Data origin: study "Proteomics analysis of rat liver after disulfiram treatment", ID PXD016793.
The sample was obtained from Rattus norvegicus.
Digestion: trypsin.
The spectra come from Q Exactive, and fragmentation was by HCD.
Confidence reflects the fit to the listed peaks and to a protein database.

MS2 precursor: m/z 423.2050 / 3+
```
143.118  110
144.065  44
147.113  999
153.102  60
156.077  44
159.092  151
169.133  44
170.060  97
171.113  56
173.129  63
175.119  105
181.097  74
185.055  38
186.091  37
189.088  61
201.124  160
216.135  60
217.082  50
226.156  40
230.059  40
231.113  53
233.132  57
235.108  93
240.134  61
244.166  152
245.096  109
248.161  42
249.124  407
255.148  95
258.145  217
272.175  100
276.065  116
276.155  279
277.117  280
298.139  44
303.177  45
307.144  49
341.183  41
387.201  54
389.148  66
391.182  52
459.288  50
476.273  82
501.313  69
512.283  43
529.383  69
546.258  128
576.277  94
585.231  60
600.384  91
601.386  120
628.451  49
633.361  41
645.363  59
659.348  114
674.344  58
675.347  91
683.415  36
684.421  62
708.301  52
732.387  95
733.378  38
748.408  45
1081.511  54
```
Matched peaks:
- y1, 147.113
- y2, 244.166
- y4, 459.288
- y7, 732.387
- b3, 389.148
- y2-H2O, 226.156
First choice: IC(cam)DFSN(deam)ASKPK 95%
Modifications: carbamidomethylation on C2 and deamidation on N6
Monoisotopic mass: 1266.5914 Da
Precursor error: +1.4 ppm
Bond coverage: 5 of 10
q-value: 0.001
Taxon: Rattus norvegicus